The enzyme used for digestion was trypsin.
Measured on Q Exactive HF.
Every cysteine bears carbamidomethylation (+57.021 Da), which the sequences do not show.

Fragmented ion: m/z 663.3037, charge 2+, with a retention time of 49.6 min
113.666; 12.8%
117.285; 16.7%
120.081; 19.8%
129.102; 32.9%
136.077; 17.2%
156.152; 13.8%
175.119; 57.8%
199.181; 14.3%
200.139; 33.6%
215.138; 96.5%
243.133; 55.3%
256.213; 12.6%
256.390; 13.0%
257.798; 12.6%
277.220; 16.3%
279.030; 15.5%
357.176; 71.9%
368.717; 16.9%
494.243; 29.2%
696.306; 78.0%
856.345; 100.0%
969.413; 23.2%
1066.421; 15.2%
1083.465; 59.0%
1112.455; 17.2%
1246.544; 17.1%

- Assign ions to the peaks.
  175.119: y1 +R; 494.243: y4 +GFD; 696.306: y6 +AM; 856.345: y7 +C; 969.413: y8 +L; 1083.465: y9 +N; 243.133: b2 +IE; 357.176: b3 +N; 215.138: a2; 120.081: imm(F)

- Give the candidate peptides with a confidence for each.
  1) IENLCAMGFDR: 0.99

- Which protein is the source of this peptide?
  Ubiquitin-conjugating enzyme E2 K (UBE2K, P61086), residues 166 to 176.